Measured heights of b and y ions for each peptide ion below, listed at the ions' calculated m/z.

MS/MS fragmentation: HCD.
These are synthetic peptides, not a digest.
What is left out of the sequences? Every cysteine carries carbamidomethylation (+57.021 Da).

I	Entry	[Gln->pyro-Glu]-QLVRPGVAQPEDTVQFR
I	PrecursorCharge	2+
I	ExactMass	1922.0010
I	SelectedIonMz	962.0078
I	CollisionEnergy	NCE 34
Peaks
175.12 / 70 (y(1)); 322.19 / 14 (y(2)); 450.25 / 8 (y(3)); 480.29 / 39 (b(4)); 549.31 / 8 (y(4));
650.36 / 100 (y(5)); 722.36 / 8 (y(13)²⁺); 733.44 / 7 (b(7)); 765.39 / 15 (y(6)); 804.47 / 6 (b(8));
849.95 / 6 (y(15)²⁺); 932.53 / 52 (b(9)); 991.48 / 39 (y(8)); 1119.54 / 8 (y(9)); 1158.63 / 15 (b(11));
1190.58 / 20 (y(10)); 1273.65 / 77 (b(12)); 1289.65 / 6 (y(11)); 1374.70 / 11 (b(13)); 1443.72 / 43 (y(13));
1473.77 / 13 (b(14)); 1601.83 / 11 (b(15)); 1748.90 / 6 (b(16))
//

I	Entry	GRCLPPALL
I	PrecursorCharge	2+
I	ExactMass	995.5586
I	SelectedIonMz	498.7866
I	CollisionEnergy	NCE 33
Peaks
132.10 / 17 (y(1)); 214.13 / 1 (b(2)); 245.19 / 18 (y(2)); 292.65 / 20 (b(5)²⁺); 341.18 / 14 (b(6)²⁺);
374.16 / 5 (b(3)); 376.70 / 25 (b(7)²⁺); 413.28 / 3 (y(4)); 433.24 / 10 (b(8)²⁺); 487.24 / 14 (b(4));
510.33 / 12 (y(5)); 584.30 / 5 (b(5)); 752.39 / 100 (b(7)); 865.47 / 21 (b(8))
//

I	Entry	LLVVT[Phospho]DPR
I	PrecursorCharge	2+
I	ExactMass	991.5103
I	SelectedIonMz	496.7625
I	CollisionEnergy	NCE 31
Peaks
175.12 / 4 (y(1)); 227.18 / 38 (b(2)); 272.17 / 100 (y(2)); 326.24 / 8 (b(3)); 383.68 / 2 (y(6)²⁺);
387.20 / 2 (y(3)); 568.21 / 2 (y(4)); 667.28 / 4 (y(5)); 721.35 / 1 (b(6)); 766.35 / 16 (y(6));
879.43 / 2 (y(7))
//

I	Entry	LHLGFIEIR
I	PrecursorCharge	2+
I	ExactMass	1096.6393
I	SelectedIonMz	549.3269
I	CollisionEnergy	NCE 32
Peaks
175.12 / 7 (y(1)); 251.15 / 95 (b(2)); 288.20 / 20 (y(2)); 364.23 / 26 (b(3)); 417.25 / 2 (y(3));
421.26 / 2 (b(4)); 492.78 / 47 (y(8)²⁺); 530.33 / 5 (y(4)); 568.32 / 2 (b(5)); 677.40 / 6 (y(5));
681.41 / 1 (b(6)); 734.42 / 65 (y(6)); 810.45 / 3 (b(7)); 847.50 / 100 (y(7)); 984.56 / 1 (y(8))
//

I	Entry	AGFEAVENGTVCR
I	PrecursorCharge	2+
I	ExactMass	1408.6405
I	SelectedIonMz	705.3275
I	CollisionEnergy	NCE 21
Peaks
175.12 / 8 (y(1)); 276.13 / 12 (b(3)); 335.15 / 26 (y(2)); 405.18 / 28 (b(4)); 434.22 / 13 (y(3));
476.21 / 40 (b(5)); 503.24 / 1 (y(9)²⁺); 535.27 / 8 (y(4)); 567.76 / 9 (y(10)²⁺); 575.28 / 45 (b(6));
592.29 / 33 (y(5)); 641.30 / 16 (y(11)²⁺); 669.81 / 2 (y(12)²⁺); 704.33 / 22 (b(7)); 706.33 / 48 (y(6));
818.37 / 13 (b(8)); 835.37 / 100 (y(7)); 875.39 / 3 (b(9)); 934.44 / 52 (y(8)); 976.44 / 5 (b(10));
1005.48 / 41 (y(9)); 1075.51 / 5 (b(11)); 1134.52 / 9 (y(10)); 1235.54 / 3 (b(12))
//

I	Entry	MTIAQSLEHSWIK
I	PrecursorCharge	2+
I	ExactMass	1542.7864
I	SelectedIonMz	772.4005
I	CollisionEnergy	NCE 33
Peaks
147.11 / 71 (y(1)); 233.10 / 100 (b(2)); 260.20 / 37 (y(2)); 346.18 / 38 (b(3)); 417.22 / 24 (b(4));
446.28 / 15 (y(3)); 533.31 / 36 (y(4)); 545.28 / 7 (b(5)); 564.30 / 7 (y(9)²⁺); 599.81 / 43 (y(10)²⁺);
656.36 / 27 (y(11)²⁺); 670.37 / 38 (y(5)); 706.88 / 22 (y(12)²⁺); 799.41 / 34 (y(6)); 912.49 / 39 (y(7));
999.53 / 94 (y(8)); 1011.49 / 9 (b(9)); 1098.52 / 15 (b(10)); 1127.58 / 52 (y(9)); 1198.62 / 98 (y(10));
1284.60 / 17 (b(11)); 1311.71 / 22 (y(11)); 1397.69 / 8 (b(12)); 1412.75 / 6 (y(12))
//

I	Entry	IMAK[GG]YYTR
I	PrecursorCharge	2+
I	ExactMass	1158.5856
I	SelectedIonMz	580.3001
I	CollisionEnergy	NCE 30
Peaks
175.12 / 7 (y(1)); 245.13 / 18 (b(2)); 276.17 / 8 (y(2)); 316.17 / 3 (b(3)); 422.72 / 5 (y(5)²⁺);
439.23 / 13 (y(3)); 458.24 / 18 (y(6)²⁺); 523.76 / 25 (y(7)²⁺); 558.31 / 3 (b(4)); 602.29 / 36 (y(4));
721.37 / 1 (b(5)); 844.43 / 26 (y(5)); 915.47 / 100 (y(6)); 1046.51 / 31 (y(7))
//

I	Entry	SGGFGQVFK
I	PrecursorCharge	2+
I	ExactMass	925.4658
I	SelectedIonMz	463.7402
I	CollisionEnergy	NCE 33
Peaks
145.06 / 54 (b(2)); 147.11 / 42 (y(1)); 202.08 / 25 (b(3)); 261.16 / 3 (y(4)²⁺); 294.18 / 61 (y(2));
349.15 / 2 (b(4)); 363.20 / 12 (y(6)²⁺); 393.25 / 27 (y(3)); 406.17 / 1 (b(5)); 521.31 / 9 (y(4));
534.23 / 1 (b(6)); 578.33 / 100 (y(5)); 725.40 / 25 (y(6)); 782.42 / 46 (y(7)); 839.44 / 22 (y(8))
//

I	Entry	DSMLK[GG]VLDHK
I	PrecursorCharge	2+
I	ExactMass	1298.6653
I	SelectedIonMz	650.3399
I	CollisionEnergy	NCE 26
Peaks
147.11 / 24 (y(1)); 203.07 / 14 (b(2)); 284.17 / 87 (y(2)); 334.11 / 50 (b(3)); 399.20 / 51 (y(3));
427.25 / 8 (y(6)²⁺); 447.19 / 23 (b(4)); 483.79 / 49 (y(7)²⁺); 512.28 / 51 (y(4)); 549.31 / 93 (y(8)²⁺);
592.83 / 88 (y(9)²⁺); 611.35 / 89 (y(5)); 689.33 / 37 (b(5)); 788.40 / 23 (b(6)); 853.49 / 100 (y(6));
901.48 / 32 (b(7)); 966.57 / 52 (y(7)); 1016.51 / 42 (b(8)); 1097.61 / 11 (y(8)); 1153.57 / 24 (b(9))
//

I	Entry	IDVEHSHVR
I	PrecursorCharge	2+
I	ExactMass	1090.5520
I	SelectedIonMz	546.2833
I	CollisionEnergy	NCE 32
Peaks
175.12 / 33 (y(1)); 229.12 / 62 (b(2)); 274.19 / 13 (y(2)); 318.17 / 52 (y(5)²⁺); 328.19 / 14 (b(3));
382.69 / 22 (y(6)²⁺); 411.25 / 34 (y(3)); 432.23 / 75 (y(7)²⁺); 489.74 / 95 (y(8)²⁺); 498.28 / 82 (y(4));
635.34 / 100 (y(5)); 764.38 / 84 (y(6)); 863.45 / 33 (y(7)); 978.48 / 50 (y(8))
//

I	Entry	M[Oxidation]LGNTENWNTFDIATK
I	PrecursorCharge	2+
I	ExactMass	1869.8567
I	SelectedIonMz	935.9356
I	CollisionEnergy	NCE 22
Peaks
147.11 / 13 (y(1)); 248.16 / 39 (y(2)); 261.13 / 57 (b(2)); 318.15 / 13 (b(3)); 319.20 / 100 (y(3));
432.19 / 35 (b(4)); 432.28 / 35 (y(4)); 533.24 / 35 (b(5)); 547.31 / 43 (y(5)); 662.28 / 26 (b(6));
694.38 / 30 (y(6)); 776.32 / 17 (b(7)); 795.42 / 39 (y(7)); 805.88 / 39 (y(14)²⁺); 862.42 / 13 (y(15)²⁺);
909.47 / 83 (y(8)); 962.40 / 22 (b(8)); 1076.45 / 9 (b(9)); 1095.55 / 52 (y(9)); 1177.49 / 9 (b(10));
1209.59 / 78 (y(10)); 1324.56 / 9 (b(11)); 1338.63 / 52 (y(11)); 1439.68 / 61 (y(12)); 1552.67 / 26 (b(13));
1553.72 / 30 (y(13)); 1610.74 / 61 (y(14)); 1623.71 / 13 (b(14)); 1724.76 / 4 (b(15))
//